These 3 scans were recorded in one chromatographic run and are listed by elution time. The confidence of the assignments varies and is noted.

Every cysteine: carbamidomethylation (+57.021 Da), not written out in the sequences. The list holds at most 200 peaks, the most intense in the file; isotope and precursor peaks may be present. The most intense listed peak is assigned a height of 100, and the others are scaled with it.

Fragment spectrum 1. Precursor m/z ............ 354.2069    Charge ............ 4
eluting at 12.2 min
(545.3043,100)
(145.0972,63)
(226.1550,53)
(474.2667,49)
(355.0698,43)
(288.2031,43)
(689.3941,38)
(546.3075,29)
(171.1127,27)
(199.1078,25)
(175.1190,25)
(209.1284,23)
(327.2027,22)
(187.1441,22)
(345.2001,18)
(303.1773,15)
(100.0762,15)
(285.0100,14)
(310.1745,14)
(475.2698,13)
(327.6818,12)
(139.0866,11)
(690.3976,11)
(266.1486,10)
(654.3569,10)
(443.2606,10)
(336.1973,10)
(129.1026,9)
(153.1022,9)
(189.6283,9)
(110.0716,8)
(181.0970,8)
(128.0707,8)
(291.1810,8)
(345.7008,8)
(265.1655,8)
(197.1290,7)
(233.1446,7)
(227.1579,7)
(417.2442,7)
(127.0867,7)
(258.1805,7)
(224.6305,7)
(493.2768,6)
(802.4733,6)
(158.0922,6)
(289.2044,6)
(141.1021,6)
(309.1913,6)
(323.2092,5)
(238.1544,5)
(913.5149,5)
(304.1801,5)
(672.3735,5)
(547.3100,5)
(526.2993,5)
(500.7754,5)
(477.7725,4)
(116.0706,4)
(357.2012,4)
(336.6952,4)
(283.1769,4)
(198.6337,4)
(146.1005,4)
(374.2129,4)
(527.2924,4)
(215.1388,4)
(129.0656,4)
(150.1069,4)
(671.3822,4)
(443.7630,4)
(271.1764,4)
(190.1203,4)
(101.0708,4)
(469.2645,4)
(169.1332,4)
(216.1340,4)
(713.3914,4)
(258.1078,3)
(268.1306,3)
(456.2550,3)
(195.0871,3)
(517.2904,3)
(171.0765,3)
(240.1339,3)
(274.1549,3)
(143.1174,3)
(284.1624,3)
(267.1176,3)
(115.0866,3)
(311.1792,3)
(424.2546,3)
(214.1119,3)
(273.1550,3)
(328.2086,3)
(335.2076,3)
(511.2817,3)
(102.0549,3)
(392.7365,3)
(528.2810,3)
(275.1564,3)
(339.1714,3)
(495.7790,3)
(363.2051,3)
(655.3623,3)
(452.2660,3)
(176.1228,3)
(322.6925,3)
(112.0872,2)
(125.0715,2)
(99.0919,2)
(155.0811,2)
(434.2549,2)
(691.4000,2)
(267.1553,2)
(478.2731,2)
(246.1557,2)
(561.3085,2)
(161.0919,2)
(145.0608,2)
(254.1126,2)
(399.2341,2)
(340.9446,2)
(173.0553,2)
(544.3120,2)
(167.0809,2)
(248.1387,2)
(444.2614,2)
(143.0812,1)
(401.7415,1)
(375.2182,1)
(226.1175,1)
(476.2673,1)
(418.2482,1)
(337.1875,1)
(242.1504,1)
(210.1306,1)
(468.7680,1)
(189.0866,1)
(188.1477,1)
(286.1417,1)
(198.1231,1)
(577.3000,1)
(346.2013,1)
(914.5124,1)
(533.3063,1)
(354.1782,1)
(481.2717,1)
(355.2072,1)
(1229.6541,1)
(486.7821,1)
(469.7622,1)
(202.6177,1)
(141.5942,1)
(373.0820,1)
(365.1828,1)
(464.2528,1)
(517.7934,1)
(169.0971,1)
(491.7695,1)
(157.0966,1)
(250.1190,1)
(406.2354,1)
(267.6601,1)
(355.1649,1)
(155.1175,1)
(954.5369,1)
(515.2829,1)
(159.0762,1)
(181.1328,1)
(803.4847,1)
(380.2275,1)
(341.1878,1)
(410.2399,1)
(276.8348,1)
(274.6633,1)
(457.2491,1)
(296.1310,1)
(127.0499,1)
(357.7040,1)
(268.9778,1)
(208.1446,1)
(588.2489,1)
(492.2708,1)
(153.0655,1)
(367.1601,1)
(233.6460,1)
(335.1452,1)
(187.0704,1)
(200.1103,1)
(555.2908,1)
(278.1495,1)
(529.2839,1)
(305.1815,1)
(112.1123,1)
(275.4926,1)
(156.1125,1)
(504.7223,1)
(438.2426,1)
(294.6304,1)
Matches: no peptide assigned

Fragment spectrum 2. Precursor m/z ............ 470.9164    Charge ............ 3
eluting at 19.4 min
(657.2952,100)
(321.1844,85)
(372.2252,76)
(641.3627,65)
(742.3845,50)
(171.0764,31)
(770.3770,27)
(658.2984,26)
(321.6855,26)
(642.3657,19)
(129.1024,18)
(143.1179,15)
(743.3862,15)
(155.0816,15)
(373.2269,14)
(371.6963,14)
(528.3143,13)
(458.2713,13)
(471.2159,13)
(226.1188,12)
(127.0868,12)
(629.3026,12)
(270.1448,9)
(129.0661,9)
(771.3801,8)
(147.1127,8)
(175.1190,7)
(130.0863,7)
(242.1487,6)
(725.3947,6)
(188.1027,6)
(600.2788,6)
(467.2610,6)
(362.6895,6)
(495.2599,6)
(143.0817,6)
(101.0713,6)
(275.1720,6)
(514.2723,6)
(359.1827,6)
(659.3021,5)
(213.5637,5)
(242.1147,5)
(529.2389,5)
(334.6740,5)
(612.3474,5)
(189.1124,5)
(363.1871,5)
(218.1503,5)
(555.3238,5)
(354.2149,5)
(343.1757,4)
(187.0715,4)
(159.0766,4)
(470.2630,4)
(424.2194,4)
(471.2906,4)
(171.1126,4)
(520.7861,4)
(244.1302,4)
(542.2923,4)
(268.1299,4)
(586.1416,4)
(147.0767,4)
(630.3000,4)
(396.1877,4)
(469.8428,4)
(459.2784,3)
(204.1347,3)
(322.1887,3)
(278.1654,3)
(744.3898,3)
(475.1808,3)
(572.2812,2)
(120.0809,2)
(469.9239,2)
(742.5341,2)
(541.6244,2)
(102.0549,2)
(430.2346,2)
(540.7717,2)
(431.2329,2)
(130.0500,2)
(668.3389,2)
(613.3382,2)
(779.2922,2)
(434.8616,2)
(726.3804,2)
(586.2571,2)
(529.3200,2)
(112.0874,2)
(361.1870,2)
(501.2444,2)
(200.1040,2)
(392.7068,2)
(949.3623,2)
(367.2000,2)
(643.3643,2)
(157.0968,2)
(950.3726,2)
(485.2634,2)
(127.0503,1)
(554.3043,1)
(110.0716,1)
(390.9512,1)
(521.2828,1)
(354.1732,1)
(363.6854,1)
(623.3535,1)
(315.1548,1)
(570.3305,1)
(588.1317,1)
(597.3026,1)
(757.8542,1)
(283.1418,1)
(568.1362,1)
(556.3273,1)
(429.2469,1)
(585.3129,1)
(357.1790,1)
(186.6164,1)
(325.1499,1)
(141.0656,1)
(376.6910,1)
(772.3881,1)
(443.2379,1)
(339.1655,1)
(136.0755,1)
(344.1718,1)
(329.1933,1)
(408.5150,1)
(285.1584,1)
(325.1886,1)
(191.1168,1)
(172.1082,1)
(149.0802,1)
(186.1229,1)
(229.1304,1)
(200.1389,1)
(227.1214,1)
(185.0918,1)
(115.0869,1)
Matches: {"GERGEAGIP(ox)GVPGAK": "90%"}
Modifications: oxidation on P9
Theoretical neutral mass: 1409.7263 Da
Backbone bonds with an ion: 11 of 14
Peak identities:
657.2952	b7
321.1844	y7^2
372.2252	y4
641.3627	y7
742.3845	a8
171.0764	internal P(ox)G
770.3770	b8
658.2984	b7 iso1
321.6855	y7^2 iso1
642.3657	y7 iso1
129.1024	y1-18
143.1179	internal GI-28
743.3862	a8 iso1
155.0816	internal PG
373.2269	y4 iso1
528.3143	y6
226.1188	internal PGA
127.0868	internal PG-28
629.3026	a7
270.1448	internal P(ox)GV
129.0661	internal AG
771.3801	b8 iso1
147.1127	y1
130.0863	y1-17
242.1487	internal AGI
600.2788	b6
495.2599	internal P(ox)GVPGA
143.0817	internal P(ox)G-28
101.0713	internal AG-28
275.1720	y3
659.3021	b7 iso2
529.2389	b5
218.1503	y2
354.2149	y4-18
343.1757	b3
187.0715	b2
159.0766	a2
424.2194	internal P(ox)GVPG
171.1126	internal GI
630.3000	a7 iso1
322.1887	y7^2 iso2
744.3898	a8 iso2
572.2812	a6
102.0549	E immonium
529.3200	y6 iso1
112.0874	R-17 immonium
501.2444	a5
367.2000	internal P(ox)GVP
643.3643	y7 iso2
157.0968	internal GV
597.3026	b13^2
186.6164	y4^2
376.6910	b8-18^2
772.3881	b8 iso2
325.1886	internal VPGA
200.1389	y2-18
227.1214	internal PGA iso1

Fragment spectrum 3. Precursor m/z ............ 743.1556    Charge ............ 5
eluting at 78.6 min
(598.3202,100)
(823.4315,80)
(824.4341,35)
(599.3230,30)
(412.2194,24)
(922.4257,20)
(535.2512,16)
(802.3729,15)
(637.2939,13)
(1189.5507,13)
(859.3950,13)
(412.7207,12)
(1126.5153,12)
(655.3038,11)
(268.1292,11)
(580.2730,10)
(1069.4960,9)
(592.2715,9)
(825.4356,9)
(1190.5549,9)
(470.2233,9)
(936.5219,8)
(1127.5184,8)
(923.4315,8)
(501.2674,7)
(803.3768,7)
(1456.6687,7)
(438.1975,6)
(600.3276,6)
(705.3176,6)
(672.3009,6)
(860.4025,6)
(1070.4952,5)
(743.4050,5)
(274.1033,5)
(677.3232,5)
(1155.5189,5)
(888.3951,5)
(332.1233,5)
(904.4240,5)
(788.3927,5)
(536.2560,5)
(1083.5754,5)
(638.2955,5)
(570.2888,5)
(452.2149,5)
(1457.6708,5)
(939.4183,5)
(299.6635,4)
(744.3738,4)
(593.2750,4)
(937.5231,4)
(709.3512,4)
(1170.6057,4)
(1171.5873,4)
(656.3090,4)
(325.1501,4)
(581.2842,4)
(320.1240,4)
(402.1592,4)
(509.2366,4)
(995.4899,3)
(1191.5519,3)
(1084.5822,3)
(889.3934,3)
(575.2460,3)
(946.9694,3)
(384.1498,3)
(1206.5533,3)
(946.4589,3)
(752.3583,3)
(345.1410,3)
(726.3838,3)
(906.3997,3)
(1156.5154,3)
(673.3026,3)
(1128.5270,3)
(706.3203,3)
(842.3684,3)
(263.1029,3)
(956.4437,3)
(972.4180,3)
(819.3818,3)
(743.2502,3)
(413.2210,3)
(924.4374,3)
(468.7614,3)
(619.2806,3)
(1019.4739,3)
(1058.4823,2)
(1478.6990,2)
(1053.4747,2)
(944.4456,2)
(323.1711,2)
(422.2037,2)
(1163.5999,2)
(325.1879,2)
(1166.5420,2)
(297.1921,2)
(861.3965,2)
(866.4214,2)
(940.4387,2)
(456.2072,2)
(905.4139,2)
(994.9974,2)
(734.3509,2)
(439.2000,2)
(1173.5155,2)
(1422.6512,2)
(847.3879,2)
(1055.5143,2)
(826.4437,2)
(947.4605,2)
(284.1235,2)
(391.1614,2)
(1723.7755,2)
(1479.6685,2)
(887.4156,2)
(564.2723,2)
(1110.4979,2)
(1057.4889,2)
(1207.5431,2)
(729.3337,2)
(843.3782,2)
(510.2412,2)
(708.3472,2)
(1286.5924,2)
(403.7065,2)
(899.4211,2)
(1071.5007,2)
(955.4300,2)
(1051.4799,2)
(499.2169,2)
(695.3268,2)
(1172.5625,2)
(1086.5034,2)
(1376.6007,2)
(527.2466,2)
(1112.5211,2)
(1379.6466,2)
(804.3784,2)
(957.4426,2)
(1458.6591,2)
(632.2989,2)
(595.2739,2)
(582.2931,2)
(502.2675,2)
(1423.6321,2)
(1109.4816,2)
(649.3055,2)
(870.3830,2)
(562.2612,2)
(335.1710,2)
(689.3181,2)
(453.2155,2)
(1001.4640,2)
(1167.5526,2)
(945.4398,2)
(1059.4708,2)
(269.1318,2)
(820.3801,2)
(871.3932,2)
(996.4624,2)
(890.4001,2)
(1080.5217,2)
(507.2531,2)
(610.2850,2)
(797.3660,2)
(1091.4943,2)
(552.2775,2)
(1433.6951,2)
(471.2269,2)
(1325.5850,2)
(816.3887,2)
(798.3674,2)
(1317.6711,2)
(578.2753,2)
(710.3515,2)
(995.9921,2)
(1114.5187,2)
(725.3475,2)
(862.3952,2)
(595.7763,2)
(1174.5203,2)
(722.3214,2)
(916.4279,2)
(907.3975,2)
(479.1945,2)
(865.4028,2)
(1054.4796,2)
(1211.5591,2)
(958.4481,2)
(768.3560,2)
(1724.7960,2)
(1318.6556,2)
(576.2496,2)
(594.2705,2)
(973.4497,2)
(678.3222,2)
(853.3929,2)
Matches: {"TGDAGPVGPP(ox)GPP(ox)GPP(ox)GPP(ox)GPPSAGFDFSFLPQPPQEK": "70%"}
Peak identities:
598.3202	y5
823.4315	y7
824.4341	y7 iso1
599.3230	y5 iso1
412.2194	y7^2
922.4257	b11
535.2512	internal PP(ox)GPP(ox)G
637.2939	b8-18
1189.5507	b14
412.7207	y7^2 iso1
655.3038	b8
268.1292	internal GPP(ox)
580.2730	b7-18
825.4356	y7 iso2
1190.5549	b14 iso1
936.5219	y8
923.4315	b11 iso1
501.2674	y4
1456.6687	b17
438.1975	internal P(ox)GPP(ox)G
600.3276	y5 iso2
274.1033	b3
677.3232	internal PQPPQE
904.4240	b11-18
536.2560	internal PP(ox)GPP(ox)G iso1
1083.5754	y9
638.2955	b8-18 iso1
452.2149	internal PPQE
1457.6708	b17 iso1
299.6635	y5^2
937.5231	y8 iso1
709.3512	y6-17
1170.6057	y10
656.3090	b8 iso1
325.1501	internal GPP(ox)G
320.1240	internal GFD
402.1592	b5
1191.5519	b14 iso2
1084.5822	y9 iso1
575.2460	internal PSAGFD
384.1498	b5-18
946.4589	y17^2
752.3583	b9
345.1410	b4
726.3838	y6
263.1029	internal FD
413.2210	y7^2 iso2
924.4374	b11 iso2
468.7614	y8^2
1019.4739	b12
323.1711	internal PQP
325.1879	internal AGPV
994.9974	y18^2
734.3509	b9-18
439.2000	internal P(ox)GPP(ox)G iso1
847.3879	b10-18
826.4437	y7 iso3
391.1614	internal AGFD
1723.7755	b20
708.3472	y12-17^2
1286.5924	b15
403.7065	y7-17^2
499.2169	b6
502.2675	y4 iso1
453.2155	internal PPQE iso1
1001.4640	b12-18
269.1318	internal GPP(ox) iso1
1317.6711	y11
710.3515	y6-17 iso1
1114.5187	b13-18
865.4028	b10
576.2496	internal PSAGFD iso1
678.3222	internal PQPPQE iso1

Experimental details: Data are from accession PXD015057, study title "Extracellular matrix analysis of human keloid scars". Species of origin: Homo sapiens. Experimental condition: material: dermis (de-epithelialized skin); extract: 4 M guanidine hydrochloride (integral ECM fraction). The peptides come from proteins digested with trypsin. Mass spectrometer used: Q Exactive.